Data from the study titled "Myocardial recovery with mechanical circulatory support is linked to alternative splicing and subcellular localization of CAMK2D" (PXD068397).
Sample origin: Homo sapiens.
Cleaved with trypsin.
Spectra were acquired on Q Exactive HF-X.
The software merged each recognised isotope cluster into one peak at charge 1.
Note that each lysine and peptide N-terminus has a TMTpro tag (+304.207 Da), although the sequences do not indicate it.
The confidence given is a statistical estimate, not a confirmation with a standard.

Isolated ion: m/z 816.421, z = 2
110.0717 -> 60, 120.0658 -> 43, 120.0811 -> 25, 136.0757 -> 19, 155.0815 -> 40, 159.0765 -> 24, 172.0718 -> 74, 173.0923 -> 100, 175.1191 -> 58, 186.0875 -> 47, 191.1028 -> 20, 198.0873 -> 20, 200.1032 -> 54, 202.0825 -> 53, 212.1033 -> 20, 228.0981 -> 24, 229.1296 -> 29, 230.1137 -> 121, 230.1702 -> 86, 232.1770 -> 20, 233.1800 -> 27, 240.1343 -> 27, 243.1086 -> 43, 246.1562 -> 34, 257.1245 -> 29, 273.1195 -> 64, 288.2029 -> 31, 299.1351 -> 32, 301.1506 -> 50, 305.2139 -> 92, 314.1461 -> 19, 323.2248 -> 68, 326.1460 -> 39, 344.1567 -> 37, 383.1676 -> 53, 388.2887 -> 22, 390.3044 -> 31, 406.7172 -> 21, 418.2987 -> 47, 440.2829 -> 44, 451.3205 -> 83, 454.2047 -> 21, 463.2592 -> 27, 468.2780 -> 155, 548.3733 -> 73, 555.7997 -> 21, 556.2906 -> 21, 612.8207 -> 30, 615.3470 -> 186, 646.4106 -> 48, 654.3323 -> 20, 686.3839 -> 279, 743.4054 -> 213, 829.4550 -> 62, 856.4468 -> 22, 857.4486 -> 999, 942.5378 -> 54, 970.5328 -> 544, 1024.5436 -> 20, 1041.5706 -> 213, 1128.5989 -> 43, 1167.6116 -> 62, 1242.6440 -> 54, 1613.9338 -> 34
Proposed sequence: YFAGNLASGGAAGAT
Confidence: 0.99
Molecular formula: C66[13C]7H111N17[15N]2O23
Calculated mass: 1630.8276 Da
Explained intensity: 75%
Bond coverage: 11 of 14
Specificity: one end was not made by the enzyme
Order taken from the database: A11-G13
Assignments:
y1 +T: 120.0658
y2 +A: 191.1028
b1 +Y: 468.2780
b2 +F: 615.3470
b3 +A: 686.3839
b4 +G: 743.4054
b5 +N: 857.4486
b6 +L: 970.5328
b7 +A: 1041.5706
b8 +S: 1128.5989
b10 +GG: 1242.6440
y2-H2O: 173.0923
y3-H2O: 230.1137
y4-H2O: 301.1506
b7-NH3: 1024.5436
b9-H2O: 1167.6116
a1: 440.2829
a5: 829.4550
a6: 942.5378
int(AS): 159.0765
int(GN): 172.0718
int(GGA): 186.0875
int(GAA): 200.1032
int(SGG): 202.0825
int(AGN): 243.1086
int(GGAA): 257.1245
int(ASGG): 273.1195
Imm-F: 120.0811
Imm-Y: 136.0757
whole tag: 305.2139